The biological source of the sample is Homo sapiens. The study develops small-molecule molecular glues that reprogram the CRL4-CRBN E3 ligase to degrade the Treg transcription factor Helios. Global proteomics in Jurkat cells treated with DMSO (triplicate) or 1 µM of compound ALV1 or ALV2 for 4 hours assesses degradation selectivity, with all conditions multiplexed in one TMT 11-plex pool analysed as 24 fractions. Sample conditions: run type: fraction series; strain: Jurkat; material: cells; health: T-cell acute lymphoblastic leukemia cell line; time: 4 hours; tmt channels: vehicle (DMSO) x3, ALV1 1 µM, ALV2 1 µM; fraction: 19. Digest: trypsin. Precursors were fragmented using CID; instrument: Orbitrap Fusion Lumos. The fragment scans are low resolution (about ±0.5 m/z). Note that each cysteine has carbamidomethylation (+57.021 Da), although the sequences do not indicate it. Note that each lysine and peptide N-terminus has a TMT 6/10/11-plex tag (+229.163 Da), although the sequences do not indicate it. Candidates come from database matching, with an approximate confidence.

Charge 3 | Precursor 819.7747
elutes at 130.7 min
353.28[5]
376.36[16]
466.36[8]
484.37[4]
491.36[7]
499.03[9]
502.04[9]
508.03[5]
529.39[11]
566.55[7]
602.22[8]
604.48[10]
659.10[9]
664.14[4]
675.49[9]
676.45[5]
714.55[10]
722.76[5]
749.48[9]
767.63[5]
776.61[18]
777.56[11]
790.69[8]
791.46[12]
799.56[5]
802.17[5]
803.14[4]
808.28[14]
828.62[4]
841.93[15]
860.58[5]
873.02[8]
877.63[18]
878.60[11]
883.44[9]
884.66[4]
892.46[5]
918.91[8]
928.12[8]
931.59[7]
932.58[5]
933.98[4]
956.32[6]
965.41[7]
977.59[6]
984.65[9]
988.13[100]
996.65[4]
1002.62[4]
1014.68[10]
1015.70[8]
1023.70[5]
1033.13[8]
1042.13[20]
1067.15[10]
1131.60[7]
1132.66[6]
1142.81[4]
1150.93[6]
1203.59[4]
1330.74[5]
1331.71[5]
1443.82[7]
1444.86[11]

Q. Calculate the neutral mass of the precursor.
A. It comes to 2456.302 Da, via (m/z − 1.00728) × 3.

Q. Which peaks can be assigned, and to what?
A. y1+ = 376.36 | b6++ = 466.36 | y2+ = 491.36 | b7++ = 502.04 | y7++ = 508.03 | b3+ = 529.39 | y3+ = 604.48 | y10++ = 664.14 | y4+ = 675.49 | y4+ isotope = 676.45 | y5+ = 776.61 | y5+ isotope = 777.56 | y6-NH3+ = 860.58 | y6+ = 877.63 | y6+ isotope = 878.60 | b6+ = 931.59 | b6+ isotope = 932.58 | y7-H2O+ = 996.65 | b7+ = 1002.62 | y7+ = 1014.68 | y7+ isotope = 1015.70 | b8+ = 1131.60 | b8+ isotope = 1132.66 | b10+ = 1330.74 | b10+ isotope = 1331.71 | b11+ = 1443.82

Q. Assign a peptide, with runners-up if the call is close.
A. ALDCELAEAQLHTTAIDK
Certainty: high